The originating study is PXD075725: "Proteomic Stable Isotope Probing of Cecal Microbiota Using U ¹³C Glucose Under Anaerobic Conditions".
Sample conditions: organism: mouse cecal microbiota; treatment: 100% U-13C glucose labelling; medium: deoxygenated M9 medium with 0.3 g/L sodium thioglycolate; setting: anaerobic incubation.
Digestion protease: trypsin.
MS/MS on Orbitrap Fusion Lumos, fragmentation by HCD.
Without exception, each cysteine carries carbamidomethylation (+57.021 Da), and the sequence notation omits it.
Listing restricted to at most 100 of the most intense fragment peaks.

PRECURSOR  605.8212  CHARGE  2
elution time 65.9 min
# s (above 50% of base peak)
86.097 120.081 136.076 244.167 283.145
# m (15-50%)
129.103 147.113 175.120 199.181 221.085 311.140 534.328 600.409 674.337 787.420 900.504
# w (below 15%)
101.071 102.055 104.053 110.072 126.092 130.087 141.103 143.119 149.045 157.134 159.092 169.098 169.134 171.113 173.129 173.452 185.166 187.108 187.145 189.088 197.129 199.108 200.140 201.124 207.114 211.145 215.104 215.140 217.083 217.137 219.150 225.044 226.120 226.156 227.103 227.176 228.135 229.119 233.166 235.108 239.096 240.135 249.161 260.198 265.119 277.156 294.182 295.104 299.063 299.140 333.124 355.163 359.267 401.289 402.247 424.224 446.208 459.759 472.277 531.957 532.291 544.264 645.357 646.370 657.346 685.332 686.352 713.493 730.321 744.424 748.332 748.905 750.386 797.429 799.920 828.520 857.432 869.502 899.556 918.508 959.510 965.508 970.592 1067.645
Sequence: FYLLSDLDPK
Conf.: 0.99
Mods: none
Theoretical neutral mass: 1209.6281 Da
Explained peaks: 147.113 = y(1); 244.167 = y(2); 472.277 = y(4); 674.337 = y(6); 787.420 = y(7); 900.504 = y(8); 532.291 = y(9)^2; 311.140 = b(2); 424.224 = b(3); 129.103 = y(1)-H2O; 130.087 = y(1)-NH3; 226.156 = y(2)-H2O; 283.145 = a(2); 173.129 = LS-CO internal; 199.181 = LL-CO internal; 201.124 = LS internal; 227.176 = LL internal; 229.119 = DL internal; 249.161 = YL-CO internal; 277.156 = YL internal; 86.097 = L/I immonium; 120.081 = F immonium; 136.076 = Y immonium
Likely interfering peptide: M[+15.9949]GGALSNTPAADLGAIVIK/3 at m/z 605.66, with 260.198 = y(2); 333.124 = b(4); 359.267 = y(3); 446.208 = b(5); 600.409 = y(6); 713.493 = y(7); 748.332 = b(8); 828.520 = y(8); 899.556 = y(9); 970.592 = y(10); 1067.645 = y(11)